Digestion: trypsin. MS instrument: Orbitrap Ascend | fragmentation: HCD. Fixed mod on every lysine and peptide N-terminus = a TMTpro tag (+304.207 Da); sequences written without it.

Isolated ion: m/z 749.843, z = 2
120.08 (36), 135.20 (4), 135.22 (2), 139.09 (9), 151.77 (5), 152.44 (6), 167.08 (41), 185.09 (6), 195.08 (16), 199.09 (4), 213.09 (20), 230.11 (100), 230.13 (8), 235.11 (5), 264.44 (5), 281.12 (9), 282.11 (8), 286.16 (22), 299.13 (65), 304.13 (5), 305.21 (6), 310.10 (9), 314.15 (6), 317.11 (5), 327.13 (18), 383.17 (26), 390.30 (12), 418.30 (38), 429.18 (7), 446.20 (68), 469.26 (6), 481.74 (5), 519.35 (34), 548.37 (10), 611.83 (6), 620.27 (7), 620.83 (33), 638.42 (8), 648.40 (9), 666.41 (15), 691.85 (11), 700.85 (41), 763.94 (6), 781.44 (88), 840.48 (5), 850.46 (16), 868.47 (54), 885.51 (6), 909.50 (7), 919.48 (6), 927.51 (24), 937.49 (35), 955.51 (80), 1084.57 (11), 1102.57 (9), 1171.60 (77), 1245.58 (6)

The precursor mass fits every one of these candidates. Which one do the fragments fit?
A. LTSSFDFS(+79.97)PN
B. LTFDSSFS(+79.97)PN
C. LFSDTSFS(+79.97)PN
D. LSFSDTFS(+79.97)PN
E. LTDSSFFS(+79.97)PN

Option: B; peptide: LTFDSSFS(+79.97)PN. The b and y ions that match come to 6 for A, 8 for B, 5 for C, 4 for D and 5 for E.

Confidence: 0.99
Ion assignments: {"imm F": 120.08, "y2-NH3": 213.09, "y2": 230.11, "int. SF": 235.11, "y3-H3PO4": 299.13, "whole tag": 305.21, "a1": 390.30, "b1": 418.30, "y4-H3PO4": 446.20, "b2": 519.35, "y6-H3PO4": 620.27, "a3": 638.42, "b3-H2O": 648.40, "b3": 666.41, "precursor-H3PO4^2+": 700.85, "b4": 781.44, "a5": 840.48, "b5-H2O": 850.46, "b5": 868.47, "a6": 927.51, "b6-H2O": 937.49, "b6": 955.51, "b7-H2O": 1084.57, "b7": 1102.57, "b8-H3PO4": 1171.60}